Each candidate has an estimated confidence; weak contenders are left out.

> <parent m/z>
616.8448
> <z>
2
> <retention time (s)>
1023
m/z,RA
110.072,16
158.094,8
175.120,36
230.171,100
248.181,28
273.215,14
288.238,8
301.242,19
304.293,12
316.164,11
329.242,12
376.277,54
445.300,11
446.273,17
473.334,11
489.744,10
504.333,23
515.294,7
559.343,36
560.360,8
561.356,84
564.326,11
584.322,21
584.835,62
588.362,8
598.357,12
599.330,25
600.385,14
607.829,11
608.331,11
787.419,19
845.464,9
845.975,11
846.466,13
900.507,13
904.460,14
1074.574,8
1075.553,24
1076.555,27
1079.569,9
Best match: (+229.16)-VNQSEIGTR, 0.98
Modifications: a TMT 6/10/11-plex tag on the N-terminus | Elemental formula: C48[13C]4H90N15[15N]O18 | Calculated monoisotopic mass: 1231.6724 Da | Share of listed intensity explained: 31% | Bonds covered: 4 of 8 | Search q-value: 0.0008 | Source protein: Esco1 protein (Esco1, B2GUX2) | Protein positions: 56-64 | Order taken from the database: N2-E5, G7-T8
Matched peaks: 158.09 = y1-NH3 | 175.12 = y1 | 230.17 = whole tag | 301.24 = a1 | 316.16 = y3-NH3 | 329.24 = b1 | 446.27 = y4 | 608.33 = precursor-NH3^2 | 787.42 = b5 | 900.51 = b6 | 904.46 = y8

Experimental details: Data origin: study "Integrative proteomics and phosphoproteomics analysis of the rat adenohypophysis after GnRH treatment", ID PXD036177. Origin (species): Rattus norvegicus. Recorded for this sample: material: adenohypophysis; multiplexed conditions: negative control and GnRH (gonadorelin) treated. Digestion protease: trypsin. Instrument used: Q Exactive HF. Fragmentation used: HCD.